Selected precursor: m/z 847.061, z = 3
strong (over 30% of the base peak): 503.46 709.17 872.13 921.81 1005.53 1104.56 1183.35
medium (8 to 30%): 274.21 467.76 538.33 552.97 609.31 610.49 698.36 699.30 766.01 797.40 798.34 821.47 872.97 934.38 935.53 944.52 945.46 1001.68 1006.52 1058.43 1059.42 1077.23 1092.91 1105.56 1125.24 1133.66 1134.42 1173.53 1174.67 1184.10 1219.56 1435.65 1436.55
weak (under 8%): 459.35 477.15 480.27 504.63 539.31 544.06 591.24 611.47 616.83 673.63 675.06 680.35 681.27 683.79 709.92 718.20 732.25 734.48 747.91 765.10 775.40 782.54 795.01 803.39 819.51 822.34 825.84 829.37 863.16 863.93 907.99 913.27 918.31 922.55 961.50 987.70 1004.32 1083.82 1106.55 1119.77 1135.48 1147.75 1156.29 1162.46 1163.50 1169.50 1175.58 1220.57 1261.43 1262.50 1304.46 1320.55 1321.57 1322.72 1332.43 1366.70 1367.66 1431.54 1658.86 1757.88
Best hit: [+229.1629]-YSEPDLAVDFDNFVC[+57.0215]C[+47.9847]LVR (probable)
PTMs: a TMT 6/10/11-plex tag on the N-terminus, carbamidomethylation on C15 and trioxidation on C16 | Monoisotopic mass: 2538.1610 Da | Explained intensity: 66% | Bond coverage: 16 of 18 | Observed mass: 2538.161 Da
Ions assigned: 274.21 = y(2), 467.76 = b(6)^2, 480.27 = b(2), 503.46 = b(7)^2, 538.33 = y(4), 539.31 = y(4) iso1, 552.97 = b(8)^2, 591.24 = b(3)-H2O, 609.31 = b(3), 680.35 = y(5)-H2O, 681.27 = y(5)-NH3, 698.36 = y(5), 699.30 = y(5) iso1, 797.40 = y(6), 821.47 = b(5), 822.34 = b(5) iso1, 872.13 = b(13)^2, 921.81 = b(14)^2, 934.38 = b(6), 935.53 = b(6) iso1, 944.52 = y(7), 945.46 = y(7) iso1, 1001.68 = b(15)^2, 1005.53 = b(7), 1006.52 = b(7) iso1, 1058.43 = y(8), 1059.42 = y(8) iso1, 1077.23 = b(16)^2, 1104.56 = b(8), 1105.56 = b(8) iso1, 1133.66 = b(17)^2, 1173.53 = y(9), 1183.35 = b(18)^2, 1219.56 = b(9), 1220.57 = b(9) iso1, 1320.55 = y(10), 1366.70 = b(10), 1367.66 = b(10) iso1, 1435.65 = y(11), 1436.55 = y(11) iso1

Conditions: Derived from Homo sapiens. The sample: fraction: 2. The proteins had been digested by trypsin. Fragmentation: CID; instrument: Orbitrap Fusion Lumos. Fragments were measured at unit resolution, so match them within 0.5 m/z.